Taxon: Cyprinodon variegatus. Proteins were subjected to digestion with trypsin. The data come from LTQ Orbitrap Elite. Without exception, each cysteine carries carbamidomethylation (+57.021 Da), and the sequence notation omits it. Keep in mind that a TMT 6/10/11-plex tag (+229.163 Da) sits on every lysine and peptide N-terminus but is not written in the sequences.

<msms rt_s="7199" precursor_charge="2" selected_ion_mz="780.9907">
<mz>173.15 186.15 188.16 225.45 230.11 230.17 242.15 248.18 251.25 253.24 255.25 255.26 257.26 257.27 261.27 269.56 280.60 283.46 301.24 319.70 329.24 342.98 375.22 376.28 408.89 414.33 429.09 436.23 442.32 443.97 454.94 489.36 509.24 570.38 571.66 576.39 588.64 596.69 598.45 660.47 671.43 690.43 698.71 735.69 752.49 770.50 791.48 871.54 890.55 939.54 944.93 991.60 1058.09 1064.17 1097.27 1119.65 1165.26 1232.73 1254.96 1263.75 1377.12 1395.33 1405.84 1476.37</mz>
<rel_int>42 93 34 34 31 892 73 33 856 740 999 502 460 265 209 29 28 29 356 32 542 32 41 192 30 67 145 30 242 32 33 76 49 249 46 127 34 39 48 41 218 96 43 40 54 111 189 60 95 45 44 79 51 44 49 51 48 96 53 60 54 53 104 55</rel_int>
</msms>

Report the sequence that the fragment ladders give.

Converting the precursor at m/z 780.9907 (2+) to neutral mass gives 1559.967 Da.

y series, reading in from the C-terminus, initial value water plus a proton (19.018):
y1 376.28: +357.26 = K(+229.16)
y2 489.36: +113.08 = L/I
y3 576.39: +87.03 = S
y4 690.43: +114.04 = N
y5 791.48: +101.05 = T
y6 890.55: +99.07 = V
y7 991.60: +101.05 = T
y8 1119.65: +128.05 = Q
y9 1232.73: +113.08 = L/I
MH+ minus the last y ion: 328.24 = V with the terminal +229.16

b-ion ladder, read starting at the N-terminus, from a single proton (1.007):
b1 329.24: +328.23 = V with the terminal +229.16
b2 442.32: +113.08 = L/I
b3 570.38: +128.06 = Q
b4 671.43: +101.05 = T
b5 770.50: +99.07 = V
b6 871.54: +101.04 = T

The match is VIQTVTNSLK (calculated mass 1559.965 Da). These steps cannot tell L from I.

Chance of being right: 99%
Assignments: y1 +K 376.28 | y2 +L 489.36 | y3 +S 576.39 | y4 +N 690.43 | y5 +T 791.48 | y6 +V 890.55 | y7 +T 991.60 | y8 +Q 1119.65 | y9 +I 1232.73 | b1 +V 329.24 | b2 +I 442.32 | b3 +Q 570.38 | b4 +T 671.43 | b5 +V 770.50 | b6 +T 871.54 | b5-H2O 752.49 | a1 301.24 | a2 414.33 | intact tag 230.17